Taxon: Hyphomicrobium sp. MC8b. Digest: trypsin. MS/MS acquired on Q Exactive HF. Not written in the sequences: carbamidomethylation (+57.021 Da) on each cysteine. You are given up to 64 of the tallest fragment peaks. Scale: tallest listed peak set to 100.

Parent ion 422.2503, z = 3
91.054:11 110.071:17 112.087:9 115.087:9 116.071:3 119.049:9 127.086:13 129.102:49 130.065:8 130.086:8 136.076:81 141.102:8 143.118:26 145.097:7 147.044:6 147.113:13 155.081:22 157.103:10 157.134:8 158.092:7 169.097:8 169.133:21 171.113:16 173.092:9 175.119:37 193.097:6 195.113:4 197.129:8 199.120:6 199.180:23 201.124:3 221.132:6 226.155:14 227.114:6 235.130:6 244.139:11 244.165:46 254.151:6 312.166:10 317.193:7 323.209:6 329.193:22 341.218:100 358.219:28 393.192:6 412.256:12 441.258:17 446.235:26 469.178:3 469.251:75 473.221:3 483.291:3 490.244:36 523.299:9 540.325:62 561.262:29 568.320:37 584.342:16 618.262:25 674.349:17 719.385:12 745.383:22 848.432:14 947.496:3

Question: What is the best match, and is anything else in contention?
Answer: RSPQVITAAPPK, secure, 99%

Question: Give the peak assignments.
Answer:
- y3, 341.22
- b4, 469.25
- a5, 540.33
- y1-H2O, 129.10
- y2, 244.17
- b5, 568.32
- a4, 441.26
- y3++, 171.11
- y6, 584.34
- y2-H2O, 226.16
- y1, 147.11
- y4, 412.26
- b2, 244.14
- imm. R-NH3, 112.09
- y1-NH3, 130.09
- b2-NH3, 227.11
- y3-H2O, 323.21
- b4++, 235.13
- y5, 483.29
Looks chimeric with: YGPVETKPMSR/3 at m/z 422.22, with y1 175.12, y3 393.19, y4 490.24, y6 719.39, y7 848.43, y8 947.50